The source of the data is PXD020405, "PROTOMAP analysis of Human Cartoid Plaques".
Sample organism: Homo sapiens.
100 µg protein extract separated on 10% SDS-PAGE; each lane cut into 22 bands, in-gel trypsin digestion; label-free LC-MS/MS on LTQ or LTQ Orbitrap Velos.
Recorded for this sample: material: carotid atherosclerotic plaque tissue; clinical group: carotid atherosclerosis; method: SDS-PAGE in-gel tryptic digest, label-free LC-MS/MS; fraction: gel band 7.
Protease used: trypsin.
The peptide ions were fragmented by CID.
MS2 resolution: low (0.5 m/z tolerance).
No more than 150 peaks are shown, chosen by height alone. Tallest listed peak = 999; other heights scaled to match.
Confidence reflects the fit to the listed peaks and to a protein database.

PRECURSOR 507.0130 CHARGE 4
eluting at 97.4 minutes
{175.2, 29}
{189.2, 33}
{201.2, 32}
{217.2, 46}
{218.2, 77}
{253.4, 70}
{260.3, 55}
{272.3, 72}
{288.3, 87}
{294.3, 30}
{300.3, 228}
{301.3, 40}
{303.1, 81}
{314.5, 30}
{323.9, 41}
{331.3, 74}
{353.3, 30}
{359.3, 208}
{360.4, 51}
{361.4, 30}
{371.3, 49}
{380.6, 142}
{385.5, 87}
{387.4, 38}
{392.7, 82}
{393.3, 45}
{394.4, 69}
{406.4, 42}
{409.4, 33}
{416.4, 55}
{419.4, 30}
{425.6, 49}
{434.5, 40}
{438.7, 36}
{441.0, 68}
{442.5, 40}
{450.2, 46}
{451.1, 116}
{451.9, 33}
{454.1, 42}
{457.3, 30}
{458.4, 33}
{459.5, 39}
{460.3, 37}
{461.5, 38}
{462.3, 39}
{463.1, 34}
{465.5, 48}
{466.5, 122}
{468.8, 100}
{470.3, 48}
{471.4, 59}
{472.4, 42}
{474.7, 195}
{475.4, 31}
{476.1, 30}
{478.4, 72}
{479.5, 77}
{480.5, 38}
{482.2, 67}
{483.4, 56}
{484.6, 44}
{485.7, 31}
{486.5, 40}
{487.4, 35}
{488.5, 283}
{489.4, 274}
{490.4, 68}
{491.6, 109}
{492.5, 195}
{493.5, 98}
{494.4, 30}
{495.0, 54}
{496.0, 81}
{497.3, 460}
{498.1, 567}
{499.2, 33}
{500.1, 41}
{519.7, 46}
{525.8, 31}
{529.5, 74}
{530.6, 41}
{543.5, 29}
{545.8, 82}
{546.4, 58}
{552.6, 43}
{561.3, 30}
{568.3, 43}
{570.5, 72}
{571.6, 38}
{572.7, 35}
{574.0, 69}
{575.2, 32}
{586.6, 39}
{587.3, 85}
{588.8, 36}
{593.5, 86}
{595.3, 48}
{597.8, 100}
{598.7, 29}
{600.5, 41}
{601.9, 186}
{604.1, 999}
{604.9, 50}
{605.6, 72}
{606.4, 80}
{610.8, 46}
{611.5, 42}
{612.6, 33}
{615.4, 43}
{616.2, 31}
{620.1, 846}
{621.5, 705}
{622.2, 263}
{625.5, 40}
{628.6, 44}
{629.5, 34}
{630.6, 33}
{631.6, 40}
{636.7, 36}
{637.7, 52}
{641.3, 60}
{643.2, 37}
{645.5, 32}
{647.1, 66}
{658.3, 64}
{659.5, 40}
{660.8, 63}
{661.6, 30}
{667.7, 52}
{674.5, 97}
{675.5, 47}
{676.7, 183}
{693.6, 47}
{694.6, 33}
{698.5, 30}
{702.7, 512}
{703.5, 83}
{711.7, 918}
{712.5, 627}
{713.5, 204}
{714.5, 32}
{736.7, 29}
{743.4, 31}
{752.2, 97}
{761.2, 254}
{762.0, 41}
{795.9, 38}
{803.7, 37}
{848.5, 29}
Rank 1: SETKDLLFRDDTVC(pam)LAK (confidence 85%)
Monoisotopic mass: 2024.0248 Da; Precursor error: -1.0 ppm; Bond coverage: 8 of 16
Fragment matches:
  218.2 y2
  620.1 y10²⁺
  676.7 y11²⁺
  217.2 b2
  561.3 b5
  674.5 b6
  545.8 b9²⁺
  711.7 b12²⁺
  474.7 b12³⁺
  761.2 b13²⁺
  587.3 y5-NH3
  675.5 b6 13C